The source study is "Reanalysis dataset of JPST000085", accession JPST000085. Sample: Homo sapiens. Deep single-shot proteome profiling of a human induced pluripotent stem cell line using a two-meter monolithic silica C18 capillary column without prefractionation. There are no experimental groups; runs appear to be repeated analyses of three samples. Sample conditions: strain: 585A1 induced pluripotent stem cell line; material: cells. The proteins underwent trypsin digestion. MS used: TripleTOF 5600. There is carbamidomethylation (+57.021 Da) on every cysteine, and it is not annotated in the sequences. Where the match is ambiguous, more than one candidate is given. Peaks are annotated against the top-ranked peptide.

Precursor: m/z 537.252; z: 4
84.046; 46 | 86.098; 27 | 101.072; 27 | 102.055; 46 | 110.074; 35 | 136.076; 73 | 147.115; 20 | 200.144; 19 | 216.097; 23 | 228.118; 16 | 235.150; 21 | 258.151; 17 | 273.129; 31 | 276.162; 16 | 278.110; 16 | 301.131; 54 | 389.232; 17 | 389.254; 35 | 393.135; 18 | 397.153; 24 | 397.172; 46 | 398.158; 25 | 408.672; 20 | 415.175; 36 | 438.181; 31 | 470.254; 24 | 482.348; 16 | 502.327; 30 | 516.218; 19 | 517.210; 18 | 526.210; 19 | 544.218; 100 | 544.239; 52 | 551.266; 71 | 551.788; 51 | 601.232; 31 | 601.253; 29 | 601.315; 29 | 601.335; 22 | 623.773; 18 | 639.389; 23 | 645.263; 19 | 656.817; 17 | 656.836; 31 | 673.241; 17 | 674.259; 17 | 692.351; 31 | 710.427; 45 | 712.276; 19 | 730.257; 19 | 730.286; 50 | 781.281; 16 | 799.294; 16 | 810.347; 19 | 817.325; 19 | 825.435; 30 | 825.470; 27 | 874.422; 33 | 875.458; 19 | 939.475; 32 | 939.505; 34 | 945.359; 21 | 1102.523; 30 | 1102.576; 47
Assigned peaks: {"y1": 147.12, "y2": 276.16, "y3": 389.23, "y4": 502.33, "y5": 639.39, "y6": 710.43, "y7": 825.44, "y8": 939.48, "y8(2+)": 470.25, "y9": 1102.58, "y9(2+)": 551.79, "y10(2+)": 601.32, "b2": 301.13, "b3": 415.18, "b4": 544.22, "b6": 730.29, "b7": 817.33, "b8": 945.36, "y2-H2O": 258.15, "y11-NH3(2+)": 656.84, "b3-H2O": 397.17, "b4-H2O": 526.21, "b6-H2O": 712.28, "b7-H2O": 799.29, "int(SQ)": 216.10, "imm. E-H2O": 84.05, "imm. L/I": 86.10, "imm. Q": 101.07, "imm. E": 102.06, "imm. H": 110.07, "imm. Y": 136.08}
Match: HYNEEGSQVYNDAHILEK
Certainty: 99%
Modified residues: none | Chemical formula: C93H136N26O33 | Theoretical neutral mass: 2144.9763 Da | Bonds covered: 15 of 17 | From protein: Protein polybromo-1 (PBRM1, Q86U86) | Position in protein: 599-616 | Taxon: Homo sapiens | Residues the ladder does not order: H1-Y2, E5-G6